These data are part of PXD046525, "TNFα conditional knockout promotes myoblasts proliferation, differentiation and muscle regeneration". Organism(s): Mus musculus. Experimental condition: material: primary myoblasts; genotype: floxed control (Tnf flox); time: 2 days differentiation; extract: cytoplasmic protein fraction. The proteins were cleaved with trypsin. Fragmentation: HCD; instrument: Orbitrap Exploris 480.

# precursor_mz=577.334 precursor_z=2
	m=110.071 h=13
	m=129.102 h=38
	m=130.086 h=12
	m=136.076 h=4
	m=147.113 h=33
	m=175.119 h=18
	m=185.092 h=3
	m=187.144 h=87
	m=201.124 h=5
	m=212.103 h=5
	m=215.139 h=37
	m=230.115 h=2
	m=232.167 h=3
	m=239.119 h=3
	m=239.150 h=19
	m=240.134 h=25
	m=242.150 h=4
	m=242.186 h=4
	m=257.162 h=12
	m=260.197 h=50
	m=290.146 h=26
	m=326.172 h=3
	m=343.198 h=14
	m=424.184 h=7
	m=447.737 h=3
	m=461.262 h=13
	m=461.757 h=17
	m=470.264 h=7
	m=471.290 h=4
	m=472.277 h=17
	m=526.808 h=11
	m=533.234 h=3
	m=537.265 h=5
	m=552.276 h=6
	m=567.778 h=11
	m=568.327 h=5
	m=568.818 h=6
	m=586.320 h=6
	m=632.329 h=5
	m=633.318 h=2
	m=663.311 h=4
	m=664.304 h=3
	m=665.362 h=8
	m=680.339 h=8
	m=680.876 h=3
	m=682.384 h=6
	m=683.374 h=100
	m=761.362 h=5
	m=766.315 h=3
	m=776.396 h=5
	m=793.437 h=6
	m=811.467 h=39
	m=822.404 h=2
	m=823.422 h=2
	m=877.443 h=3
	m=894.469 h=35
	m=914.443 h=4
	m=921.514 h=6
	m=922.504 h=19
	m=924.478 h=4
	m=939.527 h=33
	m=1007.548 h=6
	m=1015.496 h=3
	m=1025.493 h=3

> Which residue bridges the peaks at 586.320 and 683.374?
Peak-to-peak difference 97.054; matches proline (P), residue mass 97.053.

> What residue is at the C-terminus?
Residue: lysine (K).

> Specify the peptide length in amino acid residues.
Length: 10 residues.

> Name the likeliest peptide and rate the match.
{"TLQKPNPDLK": "almost certain"}

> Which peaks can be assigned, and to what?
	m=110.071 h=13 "n/a"
	m=129.102 h=38 "y1-H2O"
	m=130.086 h=12 "y1-NH3"
	m=136.076 h=4 "n/a"
	m=147.113 h=33 "y1"
	m=175.119 h=18 "n/a"
	m=185.092 h=3 "n/a"
	m=187.144 h=87 "a2"
	m=201.124 h=5 "n/a"
	m=212.103 h=5 "PN internal"
	m=215.139 h=37 "b2"
	m=230.115 h=2 "n/a"
	m=232.167 h=3 "n/a"
	m=239.119 h=3 "n/a"
	m=239.150 h=19 "n/a"
	m=240.134 h=25 "n/a"
	m=242.150 h=4 "LQ internal"
	m=242.186 h=4 "y2-H2O"
	m=257.162 h=12 "QK internal"
	m=260.197 h=50 "y2"
	m=290.146 h=26 "n/a"
	m=326.172 h=3 "b3-NH3"
	m=343.198 h=14 "b3"
	m=424.184 h=7 "PNPD internal"
	m=447.737 h=3 "b8++"
	m=461.262 h=13 "y8-H2O++"
	m=461.757 h=17 "y8-NH3++"
	m=470.264 h=7 "y8++"
	m=471.290 h=4 "b4"
	m=472.277 h=17 "y4"
	m=526.808 h=11 "y9++"
	m=533.234 h=3 "n/a"
	m=537.265 h=5 "PNPDL internal"
	m=552.276 h=6 "n/a"
	m=567.778 h=11 "n/a"
	m=568.327 h=5 "precursor-H2O++"
	m=568.818 h=6 "precursor-NH3++"
	m=586.320 h=6 "y5"
	m=632.329 h=5 "n/a"
	m=633.318 h=2 "n/a"
	m=663.311 h=4 "n/a"
	m=664.304 h=3 "n/a"
	m=665.362 h=8 "b6-NH3"
	m=680.339 h=8 "n/a"
	m=680.876 h=3 "n/a"
	m=682.384 h=6 "b6"
	m=683.374 h=100 "y6"
	m=761.362 h=5 "n/a"
	m=766.315 h=3 "n/a"
	m=776.396 h=5 "n/a"
	m=793.437 h=6 "n/a"
	m=811.467 h=39 "y7"
	m=822.404 h=2 "n/a"
	m=823.422 h=2 "n/a"
	m=877.443 h=3 "b8-NH3"
	m=894.469 h=35 "b8"
	m=914.443 h=4 "n/a"
	m=921.514 h=6 "y8-H2O"
	m=922.504 h=19 "y8-NH3"
	m=924.478 h=4 "n/a"
	m=939.527 h=33 "y8"
	m=1007.548 h=6 "b9"
	m=1015.496 h=3 "n/a"
	m=1025.493 h=3 "n/a"